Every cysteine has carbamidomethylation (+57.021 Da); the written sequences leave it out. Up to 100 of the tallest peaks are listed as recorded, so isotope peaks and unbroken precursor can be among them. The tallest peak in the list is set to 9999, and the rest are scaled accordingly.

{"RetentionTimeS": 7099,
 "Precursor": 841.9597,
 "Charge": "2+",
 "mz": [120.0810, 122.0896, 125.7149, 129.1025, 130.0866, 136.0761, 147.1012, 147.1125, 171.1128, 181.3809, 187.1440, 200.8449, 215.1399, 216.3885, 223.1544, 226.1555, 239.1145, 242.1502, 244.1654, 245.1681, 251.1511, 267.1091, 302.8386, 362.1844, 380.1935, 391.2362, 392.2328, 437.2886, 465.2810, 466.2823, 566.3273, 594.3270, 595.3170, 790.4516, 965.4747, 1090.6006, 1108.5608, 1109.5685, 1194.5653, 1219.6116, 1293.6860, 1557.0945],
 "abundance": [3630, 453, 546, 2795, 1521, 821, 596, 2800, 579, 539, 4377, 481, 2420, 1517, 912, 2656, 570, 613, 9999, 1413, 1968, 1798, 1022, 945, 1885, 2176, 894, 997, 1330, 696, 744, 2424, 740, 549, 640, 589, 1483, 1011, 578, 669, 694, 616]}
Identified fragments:
mz,ion
147.1125,y1
244.1654,y2
391.2362,y3
215.1399,b2
465.2810,b4
594.3270,b5
1108.5608,b10
129.1025,y1-18
130.0866,y1-17
226.1555,y2-18
790.4516,b7-18
187.1440,a2
437.2886,a4
566.3273,a5
171.1128,GL internal
223.1544,LH-28 internal
239.1145,HE-28 internal
242.1502,GLA internal
251.1511,LH internal
267.1091,HE internal
362.1844,LHE-18 internal
380.1935,LHE internal
120.0810,Imm-F
245.1681,y2 isotope
466.2823,b4 isotope
1109.5685,b10 isotope
Proposed peptides:
1. TLLHELTNEGLAFPK [0.99]
PTMs: none
Molecular formula: C77H123N19O23
Calculated monoisotopic mass: 1681.9039 Da
Share of listed intensity explained: 82%
Bond coverage: 7 of 14
Protein match: UPF0149 protein PMI2025 (PMI2025, B4F0P3)
Residues: 48-62
Order taken from the database: T1-L2, L3-H4, L6-G10, L11-A12

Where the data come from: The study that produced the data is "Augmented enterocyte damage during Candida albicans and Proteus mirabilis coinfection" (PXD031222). The study covers Candida albicans and Proteus mirabilis HI4320. Recorded for this sample: strain: HI4320; medium: KBM cell culture medium; treatment: none (unconditioned medium); time: 5 h. Peptides were generated by digestion with trypsin. Spectra from Q Exactive HF.